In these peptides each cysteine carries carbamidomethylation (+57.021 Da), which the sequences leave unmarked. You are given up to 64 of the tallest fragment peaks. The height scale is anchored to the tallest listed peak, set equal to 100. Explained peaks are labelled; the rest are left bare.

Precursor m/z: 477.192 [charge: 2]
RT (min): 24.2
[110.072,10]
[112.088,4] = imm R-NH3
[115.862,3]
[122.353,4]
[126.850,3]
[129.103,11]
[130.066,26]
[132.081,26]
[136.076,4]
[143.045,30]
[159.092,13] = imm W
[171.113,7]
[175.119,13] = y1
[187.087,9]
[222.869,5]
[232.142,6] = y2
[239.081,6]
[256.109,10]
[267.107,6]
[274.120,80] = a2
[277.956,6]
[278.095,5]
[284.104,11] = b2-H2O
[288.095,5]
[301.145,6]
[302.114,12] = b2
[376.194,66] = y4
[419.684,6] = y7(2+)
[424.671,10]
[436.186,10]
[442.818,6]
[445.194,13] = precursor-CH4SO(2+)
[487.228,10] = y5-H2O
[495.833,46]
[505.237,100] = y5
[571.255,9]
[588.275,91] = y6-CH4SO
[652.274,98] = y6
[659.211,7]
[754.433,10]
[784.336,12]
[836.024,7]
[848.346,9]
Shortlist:
1. DWM[Oxidation]EGSGR (prob. 0.99)
Modifications: oxidation on M3 | Elemental formula: C38H56N12O15S | Theoretical neutral mass: 952.3709 Da | Matched intensity: 63% | Cleavages seen: 6 of 7 | Taxon: Homo sapiens

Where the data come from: Species: Homo sapiens. Peptides were generated by digestion with trypsin. MS/MS fragmentation: HCD.